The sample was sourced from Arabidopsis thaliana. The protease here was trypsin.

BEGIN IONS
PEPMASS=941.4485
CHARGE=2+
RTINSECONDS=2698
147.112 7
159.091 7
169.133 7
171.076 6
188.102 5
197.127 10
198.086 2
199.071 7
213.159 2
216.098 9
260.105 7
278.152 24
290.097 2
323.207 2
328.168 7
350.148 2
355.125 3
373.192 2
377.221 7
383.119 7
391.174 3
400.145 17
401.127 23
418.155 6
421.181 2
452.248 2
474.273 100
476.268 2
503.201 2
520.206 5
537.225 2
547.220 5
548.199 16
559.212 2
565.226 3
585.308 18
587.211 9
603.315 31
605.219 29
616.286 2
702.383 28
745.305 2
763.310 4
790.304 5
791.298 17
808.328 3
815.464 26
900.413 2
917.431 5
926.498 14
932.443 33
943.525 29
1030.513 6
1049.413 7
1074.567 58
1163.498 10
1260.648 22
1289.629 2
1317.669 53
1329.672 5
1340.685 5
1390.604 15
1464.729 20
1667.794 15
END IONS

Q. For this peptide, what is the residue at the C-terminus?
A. Lysine [K].

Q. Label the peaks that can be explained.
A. 147.11 [y(1) +K], 278.15 [y(2) +M], 377.22 [y(3) +V], 474.27 [y(4) +P], 603.32 [y(5) +E], 702.38 [y(6) +V], 815.46 [y(7) +I], 943.53 [y(8) +Q], 1074.57 [y(9) +M], 1260.65 [y(10) +W], 1317.67 [y(11) +G], 1464.73 [y(12) +F], 216.10 [b(2) +QS], 418.16 [b(4) +SD], 565.23 [b(5) +F], 808.33 [b(7) +GW], 585.31 [y(5)-18], 926.50 [y(8)-17], 198.09 [b(2)-18], 199.07 [b(2)-17], 400.15 [b(4)-18], 401.13 [b(4)-17], 547.22 [b(5)-18], 548.20 [b(5)-17], 605.22 [b(6)-17], 790.30 [b(7)-18], 791.30 [b(7)-17], 1049.41 [b(9)-18], 1390.60 [b(12)-18], 188.10 [a(2)], 537.23 [a(5)], 932.44 [prec-18^2], 169.13 [internal PV-28], 197.13 [internal PV], 213.16 [internal IV], 260.11 [internal MQ], 290.10 [internal SSD], 328.17 [internal PVM], 373.19 [internal MQI], 391.17 [internal FGW], 159.09 [imm W]

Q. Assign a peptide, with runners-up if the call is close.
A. QSSDFGWMQIVEPVMK
Confidence: high, 99%